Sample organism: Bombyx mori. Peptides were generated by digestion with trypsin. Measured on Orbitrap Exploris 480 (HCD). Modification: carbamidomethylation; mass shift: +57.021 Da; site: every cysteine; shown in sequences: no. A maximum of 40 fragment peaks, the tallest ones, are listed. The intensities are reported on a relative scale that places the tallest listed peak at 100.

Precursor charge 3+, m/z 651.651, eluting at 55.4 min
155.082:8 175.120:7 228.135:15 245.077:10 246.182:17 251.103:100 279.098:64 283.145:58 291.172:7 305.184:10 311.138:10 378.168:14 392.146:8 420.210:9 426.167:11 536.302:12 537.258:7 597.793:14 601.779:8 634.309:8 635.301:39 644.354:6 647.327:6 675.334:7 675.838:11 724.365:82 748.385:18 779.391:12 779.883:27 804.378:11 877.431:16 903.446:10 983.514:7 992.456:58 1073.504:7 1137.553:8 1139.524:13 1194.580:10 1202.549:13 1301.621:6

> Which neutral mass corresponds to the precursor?
1951.931 Da, the result of (m/z minus 1.00728) times 3.

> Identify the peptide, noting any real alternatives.
DYVQPGVGPHVEGQDEVK (confidence 99%)

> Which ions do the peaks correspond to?
internal-PG (155.082), internal-VQ (228.135), internal-DE (245.077), y2 (246.182), a2 (251.103), b2 (279.098), b3 (378.168), y11²⁺ (597.793), y12²⁺ (647.327), y6 (675.334), y13²⁺ (675.838), y14²⁺ (724.365), y15-H2O²⁺ (779.391), y15-NH3²⁺ (779.883), y7 (804.378), y8 (903.446), y10 (1137.553), y11 (1194.580)
Probably mixed in: YFDEISQDTGK (2+), giving y3 (305.184), b2 (311.138), y4 (420.210), b3 (426.167), y6 (635.301), y7 (748.385), y8 (877.431), y9 (992.456), y10 (1139.524)